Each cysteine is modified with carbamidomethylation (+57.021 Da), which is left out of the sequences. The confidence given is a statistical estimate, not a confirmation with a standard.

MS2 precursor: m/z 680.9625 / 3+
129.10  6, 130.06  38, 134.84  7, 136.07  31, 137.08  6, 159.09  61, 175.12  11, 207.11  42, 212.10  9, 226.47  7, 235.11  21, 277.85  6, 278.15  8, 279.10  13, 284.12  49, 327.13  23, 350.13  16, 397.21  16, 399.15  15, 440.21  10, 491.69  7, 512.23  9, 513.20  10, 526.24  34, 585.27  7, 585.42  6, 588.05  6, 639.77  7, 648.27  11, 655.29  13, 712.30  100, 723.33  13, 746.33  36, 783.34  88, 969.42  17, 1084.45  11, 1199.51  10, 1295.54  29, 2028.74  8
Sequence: AYDPADLPNDWAGEGMYR
Confidence in the match: secure
PTMs: none | Intensity explained: 82% | Bonds covered: 10 of 17 | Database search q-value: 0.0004 | From protein: Probable endochitinase (cht-1, Q11174)
Ions assigned: 136.07: imm Y, 137.08: imm Y isotope, 159.09: imm W, 175.12: y1, 207.11: a2, 212.10: int(PN), 235.11: b2, 279.10: int(YD), 284.12: int(DPA), 327.13: int(PND), 350.13: b3, 397.21: int(PADL), 399.15: int(DPAD), 440.21: int(DLPN), 513.20: int(PNDW), 526.24: y4, 648.27: y11^2, 655.29: y5, 712.30: y6, 746.33: b7, 783.34: y7, 969.42: y8, 1084.45: y9, 1295.54: y11

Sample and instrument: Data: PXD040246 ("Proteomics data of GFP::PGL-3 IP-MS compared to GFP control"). Species sampled: Caenorhabditis elegans. Recorded for this sample: material: embryos; treatment: heat stress (26 °C); extract: GFP-Trap immunoprecipitation. Digestion protease: trypsin. Fragmentation: HCD; instrument: Orbitrap Exploris 480.